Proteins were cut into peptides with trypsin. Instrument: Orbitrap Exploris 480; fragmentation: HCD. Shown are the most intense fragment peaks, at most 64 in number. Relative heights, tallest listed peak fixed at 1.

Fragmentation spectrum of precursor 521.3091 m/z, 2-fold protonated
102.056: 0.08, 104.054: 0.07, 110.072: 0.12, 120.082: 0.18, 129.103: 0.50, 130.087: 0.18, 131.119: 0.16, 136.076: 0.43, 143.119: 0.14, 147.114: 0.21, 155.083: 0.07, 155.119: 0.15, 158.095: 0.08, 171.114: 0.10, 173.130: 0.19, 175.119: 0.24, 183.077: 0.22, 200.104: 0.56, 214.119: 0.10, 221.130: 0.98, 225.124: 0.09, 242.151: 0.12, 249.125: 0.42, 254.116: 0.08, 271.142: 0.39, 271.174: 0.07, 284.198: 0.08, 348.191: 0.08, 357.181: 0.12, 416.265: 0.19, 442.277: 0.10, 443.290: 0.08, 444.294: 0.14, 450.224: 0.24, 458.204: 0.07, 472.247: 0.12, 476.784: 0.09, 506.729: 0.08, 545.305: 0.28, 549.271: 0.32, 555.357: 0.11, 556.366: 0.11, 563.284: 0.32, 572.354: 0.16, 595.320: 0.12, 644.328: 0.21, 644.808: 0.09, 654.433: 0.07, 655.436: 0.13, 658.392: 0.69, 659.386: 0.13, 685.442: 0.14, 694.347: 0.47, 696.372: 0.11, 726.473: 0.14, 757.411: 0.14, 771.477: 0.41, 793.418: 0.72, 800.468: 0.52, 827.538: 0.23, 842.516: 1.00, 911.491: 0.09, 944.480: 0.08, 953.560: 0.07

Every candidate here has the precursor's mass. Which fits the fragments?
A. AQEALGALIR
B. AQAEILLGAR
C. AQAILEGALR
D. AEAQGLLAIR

The answer is C, AQAILEGALR.

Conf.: 0.99
Labelled peaks: 102.056 immonium E, 158.095 y1-NH3, 175.119 y1, 183.077 b2-NH3, 200.104 b2, 242.151 int GAL, 254.116 b3-NH3, 271.142 b3, 416.265 y4, 476.784 y9-H2O^2+, 545.305 y5, 658.392 y6, 771.477 y7, 842.516 y8